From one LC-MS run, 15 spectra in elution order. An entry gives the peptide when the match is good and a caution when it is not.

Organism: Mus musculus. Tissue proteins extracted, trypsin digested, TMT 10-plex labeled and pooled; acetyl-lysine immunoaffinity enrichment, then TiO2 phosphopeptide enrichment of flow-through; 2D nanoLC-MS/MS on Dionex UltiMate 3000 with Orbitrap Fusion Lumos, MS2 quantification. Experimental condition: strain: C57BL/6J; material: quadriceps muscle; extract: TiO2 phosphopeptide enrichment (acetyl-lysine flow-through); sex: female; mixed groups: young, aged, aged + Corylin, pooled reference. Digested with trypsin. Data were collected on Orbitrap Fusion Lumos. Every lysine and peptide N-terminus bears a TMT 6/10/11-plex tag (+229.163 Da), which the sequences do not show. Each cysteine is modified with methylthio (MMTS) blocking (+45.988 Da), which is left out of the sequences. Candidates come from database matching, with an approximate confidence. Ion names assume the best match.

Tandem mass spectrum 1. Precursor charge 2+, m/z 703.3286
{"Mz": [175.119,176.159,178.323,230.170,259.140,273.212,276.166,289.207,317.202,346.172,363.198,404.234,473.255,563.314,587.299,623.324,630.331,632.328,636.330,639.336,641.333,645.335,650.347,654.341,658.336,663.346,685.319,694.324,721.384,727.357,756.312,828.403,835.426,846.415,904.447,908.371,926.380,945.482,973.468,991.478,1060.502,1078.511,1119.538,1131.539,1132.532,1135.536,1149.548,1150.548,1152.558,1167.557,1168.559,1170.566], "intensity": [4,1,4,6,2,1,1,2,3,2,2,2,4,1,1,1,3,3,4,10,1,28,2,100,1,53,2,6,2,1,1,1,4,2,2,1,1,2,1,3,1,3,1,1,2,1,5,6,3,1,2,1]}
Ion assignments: 175.119: y1 +R; 276.166: y2 +T; 363.198: y3 +S; 563.314: y5 +TV; 650.347: y6 +S; 721.384: y7 +A; 835.426: y8 +N; 317.202: b1 +S; 404.234: b2 +S; 756.312: b5 +S(ph)NA; 259.140: y2-NH3; 346.172: y3-NH3; 904.447: y9-H3PO4; 991.478: y10-H3PO4; 473.255: b3-H3PO4; 587.299: b4-H3PO4; 658.336: b5-H3PO4; 846.415: b7-H3PO4; 926.380: b7-H2O; 945.482: b8-H3PO4; 289.207: a1; 654.341: precursor-H3PO4 2+; 694.324: precursor-H2O 2+; 230.170: whole tag
Putative peptide: SSS(ph)NASTVSTR
How sure: secure
Modifications: phosphorylation on S3
Calculated mass: 1404.6449 Da
Explained intensity: 52%
Taxon: Mus musculus

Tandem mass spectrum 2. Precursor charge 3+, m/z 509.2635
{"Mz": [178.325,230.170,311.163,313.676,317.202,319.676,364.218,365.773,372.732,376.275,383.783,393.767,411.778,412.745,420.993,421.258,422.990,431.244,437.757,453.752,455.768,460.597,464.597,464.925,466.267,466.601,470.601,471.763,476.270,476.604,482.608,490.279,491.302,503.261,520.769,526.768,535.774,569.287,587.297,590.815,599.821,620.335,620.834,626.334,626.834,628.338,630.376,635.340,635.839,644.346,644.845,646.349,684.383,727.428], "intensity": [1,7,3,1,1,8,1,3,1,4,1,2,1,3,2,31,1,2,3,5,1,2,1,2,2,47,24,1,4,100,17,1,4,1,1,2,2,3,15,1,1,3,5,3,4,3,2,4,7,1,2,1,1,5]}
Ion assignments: 376.275: y1 +K; 491.302: y2 +D; 372.732: y4 2+ +PR; 421.258: y5 2+ +P; 317.202: b1 +S; 431.244: b2 +N; 630.376: y3-NH3; 727.428: y4-NH3; 364.218: y4-NH3 2+; 412.745: y5-NH3 2+; 455.768: y6-H3PO4 2+; 587.297: b4-H3PO4; 526.768: b8-H3PO4 2+; 490.279: a3; 476.604: precursor-H3PO4 3+; 503.261: precursor-H2O 3+; 230.170: whole tag
Putative peptide: SNSS(ph)PPRDK
How sure: probable
Modifications: phosphorylation on S4
Calculated mass: 1524.7703 Da
Explained intensity: 51%
Taxon: Mus musculus

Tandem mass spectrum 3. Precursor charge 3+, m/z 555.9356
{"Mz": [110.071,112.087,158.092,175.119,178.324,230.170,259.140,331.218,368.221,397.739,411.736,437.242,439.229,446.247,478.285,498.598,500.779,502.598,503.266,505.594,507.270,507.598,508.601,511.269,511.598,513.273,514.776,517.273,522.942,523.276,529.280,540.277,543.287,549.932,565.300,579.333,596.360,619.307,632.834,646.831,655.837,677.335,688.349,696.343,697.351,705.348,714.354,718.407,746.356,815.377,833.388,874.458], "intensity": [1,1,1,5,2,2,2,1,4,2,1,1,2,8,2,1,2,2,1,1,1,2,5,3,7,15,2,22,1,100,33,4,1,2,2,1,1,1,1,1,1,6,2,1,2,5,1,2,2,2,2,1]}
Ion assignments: 175.119: y1 +R; 439.229: y3 +YT; 540.277: y4 +T; 677.335: y5 +H; 331.218: b1 +T; 478.285: b2 +F; 579.333: b3 +T; 368.221: b4 2+ +R; 411.736: b5 2+ +S; 158.092: y1-NH3; 259.140: y2-NH3; 833.388: y7-H3PO4; 619.307: y10-H3PO4 2+; 718.407: b4-NH3; 446.247: b6-H3PO4 2+; 514.776: b7-H3PO4 2+; 565.300: b8-H3PO4 2+; 646.831: b9-H3PO4 2+; 697.351: b10-H3PO4 2+; 523.276: precursor-H3PO4 3+; 549.932: precursor-H2O 3+; 110.071: Imm-H; 112.087: Imm-R-NH3; 230.170: whole tag
Putative peptide: TFTRSS(ph)HTYTR
How sure: probable
Other candidates: TFTRS(ph)SHTYTR - outside chance
The fragments leave the site open.
Modifications: phosphorylation on S6
Calculated mass: 1664.7875 Da
Explained intensity: 57%
Taxon: Mus musculus

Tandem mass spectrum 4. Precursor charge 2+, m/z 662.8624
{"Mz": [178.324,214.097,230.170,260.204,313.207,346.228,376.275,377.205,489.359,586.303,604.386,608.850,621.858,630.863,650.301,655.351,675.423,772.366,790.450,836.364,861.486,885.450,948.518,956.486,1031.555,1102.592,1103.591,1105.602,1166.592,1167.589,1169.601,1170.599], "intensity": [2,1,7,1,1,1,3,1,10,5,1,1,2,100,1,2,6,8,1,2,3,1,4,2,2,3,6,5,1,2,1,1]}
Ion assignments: 376.275: y1 +K; 604.386: y3 +VE; 790.450: y5 +EG; 861.486: y6 +A; 948.518: y7 +S; 377.205: b1 +M(ox); 885.450: b7-CH4SO; 630.863: precursor-CH4SO 2+; 230.170: whole tag
Putative peptide: M(ox)SAEGVEK
How sure: probable
Modifications: oxidation on M1
Calculated mass: 1323.7110 Da
Explained intensity: 64%
Taxon: Mus musculus

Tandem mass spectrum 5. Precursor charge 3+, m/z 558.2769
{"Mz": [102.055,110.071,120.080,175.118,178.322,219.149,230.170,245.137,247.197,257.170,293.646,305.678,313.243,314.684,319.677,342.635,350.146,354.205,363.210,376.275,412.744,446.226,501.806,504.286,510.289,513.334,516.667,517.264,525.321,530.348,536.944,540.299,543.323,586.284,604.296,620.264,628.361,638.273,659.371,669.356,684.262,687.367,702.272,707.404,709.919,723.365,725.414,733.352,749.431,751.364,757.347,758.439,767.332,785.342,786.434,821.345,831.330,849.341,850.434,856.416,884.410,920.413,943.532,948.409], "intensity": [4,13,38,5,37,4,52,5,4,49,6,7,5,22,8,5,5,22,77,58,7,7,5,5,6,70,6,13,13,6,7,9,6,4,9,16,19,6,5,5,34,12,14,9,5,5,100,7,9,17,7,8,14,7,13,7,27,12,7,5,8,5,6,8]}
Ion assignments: 376.275: y1 +K; 513.334: y2 +H; 257.170: y2 2+; 628.361: y3 +D; 314.684: y3 2+; 725.414: y4 +P; 363.210: y4 2+; 412.744: y5 2+ +V; 702.272: b4; 849.341: b5 +F; 948.409: b6 +V; 305.678: y3-H2O 2+; 707.404: y4-H2O; 354.205: y4-H2O 2+; 446.226: b2-H3PO4; 517.264: b3-H3PO4; 604.296: b4-H3PO4; 638.273: b4-CH4SO; 684.262: b4-H2O; 751.364: b5-H3PO4; 785.342: b5-CH4SO; 831.330: b5-H2O; 850.434: b6-H3PO4; 884.410: b6-CH4SO; 821.345: a5; 920.413: a6; 536.944: precursor-CH4SO 3+; 350.146: int(PDH); 110.071: Imm-H; 120.080: Imm-F; 230.170: whole tag
Putative peptide: M(ox)S(ph)ASFVPDHK
How sure: secure
Modifications: oxidation on M1 and phosphorylation on S2
Calculated mass: 1671.8097 Da
Explained intensity: 74%
Taxon: Mus musculus

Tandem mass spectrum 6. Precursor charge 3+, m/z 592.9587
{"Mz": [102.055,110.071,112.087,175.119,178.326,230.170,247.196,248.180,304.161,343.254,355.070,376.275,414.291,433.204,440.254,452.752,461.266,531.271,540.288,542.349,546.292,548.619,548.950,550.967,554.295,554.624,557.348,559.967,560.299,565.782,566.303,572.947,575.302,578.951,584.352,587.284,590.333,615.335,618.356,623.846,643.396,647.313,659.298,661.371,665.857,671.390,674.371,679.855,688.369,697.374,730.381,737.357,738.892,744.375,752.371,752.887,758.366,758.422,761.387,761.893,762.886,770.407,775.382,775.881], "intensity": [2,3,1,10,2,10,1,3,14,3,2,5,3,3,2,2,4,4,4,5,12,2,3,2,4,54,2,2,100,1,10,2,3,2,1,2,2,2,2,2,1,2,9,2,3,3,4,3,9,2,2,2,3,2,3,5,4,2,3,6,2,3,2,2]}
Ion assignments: 175.119: y1 +R; 304.161: y2 +E; 433.204: y3 +E; 659.298: y5 +PE; 758.366: y6 +V; 531.271: y8 2+ +FR; 737.357: b9 2+; 565.782: y9-H3PO4 2+; 647.313: y10-H3PO4 2+; 618.356: b3-H3PO4; 461.266: b5-H3PO4 2+; 623.846: b8-H3PO4 2+; 688.369: b9-H3PO4 2+; 752.887: b10-H3PO4 2+; 560.299: precursor-H3PO4 3+; 587.284: precursor-NH3 3+; 102.055: Imm-E; 112.087: Imm-R-NH3; 230.170: whole tag
Putative peptide: RYS(ph)FRVPEEER
How sure: secure
Modifications: phosphorylation on S3
Calculated mass: 1775.8559 Da
Explained intensity: 51%
Taxon: Mus musculus

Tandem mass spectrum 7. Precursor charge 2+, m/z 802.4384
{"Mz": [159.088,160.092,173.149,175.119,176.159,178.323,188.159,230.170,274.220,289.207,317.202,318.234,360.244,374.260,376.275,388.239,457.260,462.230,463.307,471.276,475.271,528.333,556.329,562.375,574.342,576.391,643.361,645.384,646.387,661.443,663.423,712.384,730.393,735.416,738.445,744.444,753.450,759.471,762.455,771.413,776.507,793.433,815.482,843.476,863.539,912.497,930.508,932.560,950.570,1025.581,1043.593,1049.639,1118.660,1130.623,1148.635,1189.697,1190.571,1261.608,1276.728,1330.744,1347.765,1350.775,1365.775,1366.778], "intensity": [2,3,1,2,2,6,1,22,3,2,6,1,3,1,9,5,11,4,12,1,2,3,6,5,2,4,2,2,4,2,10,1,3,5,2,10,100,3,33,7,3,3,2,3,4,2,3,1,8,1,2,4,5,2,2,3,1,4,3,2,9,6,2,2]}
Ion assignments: 376.275: y1 +K; 463.307: y2 +S; 576.391: y3 +L; 663.423: y4 +S; 776.507: y5 +I; 863.539: y6 +S; 950.570: y7 +S; 1049.639: y8 +V; 317.202: b1 +S; 388.239: b2 +A; 932.560: y7-H2O; 1118.660: y9-H3PO4; 1189.697: y10-H3PO4; 457.260: b3-H3PO4; 556.329: b4-H3PO4; 643.361: b5-H3PO4; 730.393: b6-H3PO4; 843.476: b7-H3PO4; 930.508: b8-H3PO4; 1043.593: b9-H3PO4; 1130.623: b10-H3PO4; 289.207: a1; 360.244: a2; 753.450: precursor-H3PO4 2+; 793.433: precursor-H2O 2+; 230.170: whole tag
Putative peptide: SAS(ph)VSSISLSK
How sure: favoured
Other candidates: SASVS(ph)SISLSK - outside chance
The fragments leave the site open.

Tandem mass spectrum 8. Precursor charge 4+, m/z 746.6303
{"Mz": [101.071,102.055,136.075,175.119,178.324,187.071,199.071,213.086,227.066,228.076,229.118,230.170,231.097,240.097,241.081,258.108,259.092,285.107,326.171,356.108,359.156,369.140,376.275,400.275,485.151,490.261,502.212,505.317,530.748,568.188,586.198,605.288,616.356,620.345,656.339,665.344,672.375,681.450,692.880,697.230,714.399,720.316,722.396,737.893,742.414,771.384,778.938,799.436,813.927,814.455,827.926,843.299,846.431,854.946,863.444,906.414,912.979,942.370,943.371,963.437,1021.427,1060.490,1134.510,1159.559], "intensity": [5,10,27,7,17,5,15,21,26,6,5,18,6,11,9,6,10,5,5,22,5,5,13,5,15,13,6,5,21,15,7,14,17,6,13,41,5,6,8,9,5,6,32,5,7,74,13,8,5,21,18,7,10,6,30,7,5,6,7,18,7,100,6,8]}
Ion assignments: 175.119: y1 +R; 490.261: y4 +EVS; 605.288: y5 +D; 720.316: y6 +D; 906.414: y8 +SV; 963.437: y9 +G; 1060.490: y10 +P; 530.748: y10 2+; 1159.559: y11 +V; 665.344: b8 2+; 771.384: b10 2+ +PD; 827.926: b11 2+ +L; 863.444: b12 2+ +A; 912.979: b13 2+ +V; 616.356: b8-H3PO4 2+; 656.339: b8-H2O 2+; 722.396: b10-H3PO4 2+; 778.938: b11-H3PO4 2+; 814.455: b12-H3PO4 2+; 213.086: int(PD); 229.118: int(DL); 326.171: int(PDL); 359.156: int(GSVD); 102.055: Imm-E; 230.170: whole tag
Putative peptide: SKSIS(ph)SSNPDLAVVPGSVDDEVSR
How sure: outside chance
Other candidates: SKSISS(ph)SNPDLAVVPGSVDDEVSR - outside chance; SKS(ph)ISSSNPDLAVVPGSVDDEVSR - outside chance; SKSISSS(ph)NPDLAVVPGSVDDEVSR - outside chance
The fragments leave the site open.

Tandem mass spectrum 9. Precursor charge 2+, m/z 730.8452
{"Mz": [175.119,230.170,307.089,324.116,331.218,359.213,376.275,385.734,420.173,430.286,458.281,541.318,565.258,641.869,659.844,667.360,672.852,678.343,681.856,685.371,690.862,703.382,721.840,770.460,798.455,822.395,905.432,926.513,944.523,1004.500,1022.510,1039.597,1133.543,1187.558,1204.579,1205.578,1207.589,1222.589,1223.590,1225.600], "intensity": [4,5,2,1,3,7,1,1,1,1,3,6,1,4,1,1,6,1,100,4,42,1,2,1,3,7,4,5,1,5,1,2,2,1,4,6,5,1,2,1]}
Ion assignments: 175.119: y1 +R; 324.116: y2 +C; 565.258: y4 +QL; 678.343: y5 +I; 822.395: y7 +GS; 359.213: b1 +E; 458.281: b2 +V; 307.089: y2-NH3; 420.173: y3-NH3; 905.432: y8-H3PO4; 1004.500: y9-H3PO4; 541.318: b3-H3PO4; 685.371: b5-H3PO4; 798.455: b6-H3PO4; 926.513: b7-H3PO4; 1039.597: b8-H3PO4; 331.218: a1; 430.286: a2; 681.856: precursor-H3PO4 2+; 721.840: precursor-H2O 2+; 230.170: whole tag
Putative peptide: EVT(ph)GSIQLCR
How sure: secure
Modifications: phosphorylation on T3
Calculated mass: 1459.6767 Da
Explained intensity: 66%
Taxon: Mus musculus

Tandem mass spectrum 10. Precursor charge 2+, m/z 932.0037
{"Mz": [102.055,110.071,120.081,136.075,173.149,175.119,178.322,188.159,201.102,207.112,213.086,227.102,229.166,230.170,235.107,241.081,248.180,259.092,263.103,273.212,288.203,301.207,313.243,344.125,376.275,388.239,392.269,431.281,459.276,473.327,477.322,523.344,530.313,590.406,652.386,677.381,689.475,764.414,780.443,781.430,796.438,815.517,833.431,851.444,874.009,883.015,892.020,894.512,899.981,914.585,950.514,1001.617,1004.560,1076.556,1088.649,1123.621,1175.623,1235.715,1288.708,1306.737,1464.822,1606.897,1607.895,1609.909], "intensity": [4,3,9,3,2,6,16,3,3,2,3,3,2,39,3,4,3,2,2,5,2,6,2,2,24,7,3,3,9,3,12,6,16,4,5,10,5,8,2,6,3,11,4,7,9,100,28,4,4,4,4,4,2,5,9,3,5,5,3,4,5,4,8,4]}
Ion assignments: 376.275: y1 +K; 477.322: y2 +T; 590.406: y3 +I; 689.475: y4 +V; 301.207: b1 +A; 388.239: b2 +S; 459.276: b3 +A; 530.313: b4 +A; 677.381: b5 +F; 764.414: b6 +S; 851.444: b7 +S; 950.514: b8 +V; 815.517: y6-H3PO4; 914.585: y7-H3PO4; 1001.617: y8-H3PO4; 1088.649: y9-H3PO4; 1235.715: y10-H3PO4; 1464.822: y13-H3PO4; 833.431: b7-H2O; 1076.556: b10-H3PO4; 1175.623: b11-H3PO4; 1288.708: b12-H3PO4; 273.212: a1; 431.281: a3; 883.015: precursor-H3PO4 2+; 207.112: int(FS-CO); 235.107: int(FS); 120.081: Imm-F; 230.170: whole tag
Putative peptide: ASAAFSSVGS(ph)VITK
How sure: secure
Modifications: phosphorylation on S10
Calculated mass: 1861.9956 Da
Explained intensity: 67%
Taxon: Mus musculus

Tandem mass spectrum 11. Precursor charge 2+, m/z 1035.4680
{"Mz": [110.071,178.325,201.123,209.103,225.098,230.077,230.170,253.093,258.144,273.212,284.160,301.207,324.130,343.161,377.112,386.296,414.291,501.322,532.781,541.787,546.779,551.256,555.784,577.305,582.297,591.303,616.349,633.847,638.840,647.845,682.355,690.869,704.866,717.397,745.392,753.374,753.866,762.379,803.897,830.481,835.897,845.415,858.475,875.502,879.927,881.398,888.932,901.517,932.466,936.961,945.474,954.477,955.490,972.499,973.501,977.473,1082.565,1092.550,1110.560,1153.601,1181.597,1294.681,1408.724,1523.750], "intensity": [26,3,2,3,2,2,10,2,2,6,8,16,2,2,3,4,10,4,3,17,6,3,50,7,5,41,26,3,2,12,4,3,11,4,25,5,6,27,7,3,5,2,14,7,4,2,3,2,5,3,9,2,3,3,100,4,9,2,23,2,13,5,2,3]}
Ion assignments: 301.207: b1 +A; 414.291: b2 +I; 501.322: b3 +S; 616.349: b4 +D; 745.392: b5 +E; 858.475: b6 +L; 973.501: b7 +D; 1110.560: b8 +H; 555.784: b8 2+; 1181.597: b9 +A; 591.303: b9 2+; 1294.681: b10 +L; 647.845: b10 2+; 1408.724: b11 +N; 704.866: b11 2+; 1523.750: b12 +D; 762.379: b12 2+; 835.897: b13 2+ +M(ox); 201.123: y2-H3PO4; 955.490: b7-H2O; 1092.550: b8-H2O; 546.779: b8-H2O 2+; 582.297: b9-H2O 2+; 638.840: b10-H2O 2+; 753.374: b12-H2O 2+; 753.866: b12-NH3 2+; 273.212: a1; 386.296: a2; 717.397: a5; 830.481: a6; 1082.565: a8; 1153.601: a9; 209.103: int(HA); 225.098: int(DH-CO); 230.077: int(ND); 253.093: int(DH); 324.130: int(DHA); 343.161: int(LND); 377.112: int(NDM(ox)); 110.071: Imm-H; 230.170: whole tag
Putative peptide: AISDELDHALNDM(ox)TS(ph)I
How sure: favoured
Other candidates: AISDELDHALNDM(ox)T(ph)SI - outside chance
The fragments leave the site open.
Taxon: Mus musculus

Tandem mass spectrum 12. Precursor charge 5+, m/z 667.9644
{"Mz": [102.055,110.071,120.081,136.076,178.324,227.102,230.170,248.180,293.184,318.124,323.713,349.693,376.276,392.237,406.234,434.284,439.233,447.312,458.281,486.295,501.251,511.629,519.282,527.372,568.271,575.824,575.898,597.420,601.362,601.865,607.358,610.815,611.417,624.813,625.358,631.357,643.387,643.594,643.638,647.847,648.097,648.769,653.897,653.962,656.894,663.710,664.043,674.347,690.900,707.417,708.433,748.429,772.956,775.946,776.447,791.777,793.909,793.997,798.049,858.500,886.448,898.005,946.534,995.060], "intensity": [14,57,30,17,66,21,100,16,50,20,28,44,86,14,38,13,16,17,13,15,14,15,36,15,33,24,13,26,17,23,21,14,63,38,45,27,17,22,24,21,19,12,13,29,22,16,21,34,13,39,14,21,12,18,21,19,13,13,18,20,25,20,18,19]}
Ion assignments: 323.713: y3 2+ +NKR; 858.500: y5 +PD; 486.295: y6 2+ +L; 607.358: y8 2+ +LE; 656.894: y9 2+ +V; 707.417: y10 2+ +T; 775.946: y11 2+ +H; 898.005: y13 2+ +PF; 946.534: y14 2+ +P; 631.357: y14 3+; 995.060: y15 2+ +P; 663.710: y15 3+; 568.271: b7 2+; 624.813: b8 2+ +I; 674.347: b9 2+ +V; 349.693: b4-H3PO4 2+; 406.234: b5-H3PO4 2+; 519.282: b7-H3PO4 2+; 575.824: b8-H3PO4 2+; 625.358: b9-H3PO4 2+; 601.362: a3; 439.233: int(PPPF); 102.055: Imm-E; 110.071: Imm-H; 120.081: Imm-F; 230.170: whole tag; 664.043: y15 3+ isotope; 776.447: y11 2+ isotope
Putative peptide: RENS(ph)LPEIVPPPFHTVLELPDNKR
How sure: secure
Modifications: phosphorylation on S4
Calculated mass: 3334.7845 Da
Explained intensity: 50%
Taxon: Mus musculus

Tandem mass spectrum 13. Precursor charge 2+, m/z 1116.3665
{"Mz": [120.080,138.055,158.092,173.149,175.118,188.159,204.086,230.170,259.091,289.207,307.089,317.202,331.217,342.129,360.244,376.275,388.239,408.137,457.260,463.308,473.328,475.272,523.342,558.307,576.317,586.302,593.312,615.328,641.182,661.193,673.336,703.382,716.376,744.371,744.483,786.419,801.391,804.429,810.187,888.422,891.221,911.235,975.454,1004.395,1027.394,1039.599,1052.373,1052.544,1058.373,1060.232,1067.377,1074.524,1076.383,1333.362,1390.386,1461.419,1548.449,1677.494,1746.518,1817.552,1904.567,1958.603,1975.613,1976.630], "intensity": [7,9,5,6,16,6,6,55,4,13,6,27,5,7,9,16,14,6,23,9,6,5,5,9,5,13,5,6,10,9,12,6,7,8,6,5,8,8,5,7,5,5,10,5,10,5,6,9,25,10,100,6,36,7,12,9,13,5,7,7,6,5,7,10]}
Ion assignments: 175.118: y1 +R; 661.193: y5; 810.187: y6 +C; 911.235: y7 +T; 1060.232: y8 +C; 1333.362: y11 +SSV; 1390.386: y12 +G; 1461.419: y13 +A; 1548.449: y14 +S; 1677.494: y15 +E; 317.202: b1 +S; 388.239: b2 +A; 158.092: y1-NH3; 307.089: y2-NH3; 408.137: y3-NH3; 1746.518: y16-H3PO4; 1817.552: y17-H3PO4; 457.260: b3-H3PO4; 586.302: b4-H3PO4; 673.336: b5-H3PO4; 744.371: b6-H3PO4; 801.391: b7-H3PO4; 888.422: b8-H3PO4; 975.454: b9-H3PO4; 1074.524: b10-H3PO4; 289.207: a1; 360.244: a2; 1067.377: precursor-H3PO4 2+; 230.170: whole tag
Putative peptide: SAS(ph)ESAGSSVCTCCSTCR
How sure: probable
Modifications: phosphorylation on S3
Calculated mass: 2230.7228 Da
Explained intensity: 60%
Taxon: Mus musculus

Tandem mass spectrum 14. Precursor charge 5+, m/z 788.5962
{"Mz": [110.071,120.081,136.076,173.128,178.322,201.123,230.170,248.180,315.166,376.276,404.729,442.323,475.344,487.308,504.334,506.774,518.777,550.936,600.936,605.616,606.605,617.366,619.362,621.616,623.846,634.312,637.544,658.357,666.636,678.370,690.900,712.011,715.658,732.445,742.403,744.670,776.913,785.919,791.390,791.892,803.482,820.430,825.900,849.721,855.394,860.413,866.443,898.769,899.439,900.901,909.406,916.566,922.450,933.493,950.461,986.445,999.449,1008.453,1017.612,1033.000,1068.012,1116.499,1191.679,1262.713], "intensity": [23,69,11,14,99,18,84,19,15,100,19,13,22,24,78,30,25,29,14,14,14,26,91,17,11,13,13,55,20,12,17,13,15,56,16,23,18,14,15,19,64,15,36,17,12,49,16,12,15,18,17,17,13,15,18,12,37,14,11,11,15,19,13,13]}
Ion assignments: 376.276: y1 +K; 504.334: y2 +Q; 619.362: y3 +D; 732.445: y4 +L; 803.482: y5 +A; 916.566: y6 +L; 1017.612: y7 +T; 1191.679: y9 +SS; 1262.713: y10 +A; 518.777: b7 2+; 623.846: b9 2+ +PL; 791.390: b12 2+ +S(ph)PA; 909.406: b14 2+ +SC; 606.605: b14 3+; 1008.453: b16 2+ +PT; 855.394: b21 3+; 487.308: y2-NH3; 658.357: b10-H3PO4 2+; 742.403: b12-H3PO4 2+; 785.919: b13-H3PO4 2+; 825.900: b13-H2O 2+; 860.413: b14-H3PO4 2+; 999.449: b16-H2O 2+; 1033.000: b17-H3PO4 2+; 1116.499: b18-H2O 2+; 173.128: int(SL-CO); 201.123: int(SL); 315.166: int(SLN); 110.071: Imm-H; 120.081: Imm-F; 230.170: whole tag; 791.892: b12 2+ isotope
Putative peptide: SNPSHQRPLS(ph)PASCPTFSLNSLASSTLALDQK
How sure: probable
Modifications: phosphorylation on S10
Calculated mass: 3937.9473 Da
Explained intensity: 63%
Taxon: Mus musculus

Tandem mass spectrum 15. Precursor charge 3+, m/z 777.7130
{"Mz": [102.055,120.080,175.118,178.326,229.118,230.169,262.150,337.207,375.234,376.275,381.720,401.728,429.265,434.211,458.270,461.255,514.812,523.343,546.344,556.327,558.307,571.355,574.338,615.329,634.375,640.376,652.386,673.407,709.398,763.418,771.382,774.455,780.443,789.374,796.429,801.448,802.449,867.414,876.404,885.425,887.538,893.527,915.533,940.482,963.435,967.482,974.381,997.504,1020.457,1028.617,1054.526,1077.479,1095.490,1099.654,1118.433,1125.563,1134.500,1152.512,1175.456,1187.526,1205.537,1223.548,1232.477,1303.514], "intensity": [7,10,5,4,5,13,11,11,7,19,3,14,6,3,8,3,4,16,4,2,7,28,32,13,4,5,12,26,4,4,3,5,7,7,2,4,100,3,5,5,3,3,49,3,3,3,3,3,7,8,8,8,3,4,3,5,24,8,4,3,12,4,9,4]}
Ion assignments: 175.118: y1 +R; 262.150: y2 +S; 375.234: y3 +L; 571.355: y5 +PV; 974.381: y8 +SCS(ph); 1118.433: y10 +GS; 1175.456: y11 +G; 1232.477: y12 +G; 1303.514: y13 +A; 461.255: b3 +SGS; 574.338: b4 +I; 673.407: b5 +V; 802.449: b6 +E; 915.533: b7 +L; 1028.617: b8 +L; 1099.654: b9 +A; 640.376: y6-H3PO4; 789.374: y7-H3PO4; 876.404: y8-H3PO4; 963.435: y9-H3PO4; 1020.457: y10-H3PO4; 1077.479: y11-H3PO4; 1134.500: y12-H3PO4; 1205.537: y13-H3PO4; 556.327: b4-H2O; 546.344: a4; 774.455: a6; 887.538: a7; 229.118: int(VE); 102.055: Imm-E; 230.169: whole tag
Putative peptide: SGSIVELLAGGGSSCS(ph)PVLSR
How sure: secure
Modifications: phosphorylation on S16
Calculated mass: 2330.1214 Da
Explained intensity: 66%
Taxon: Mus musculus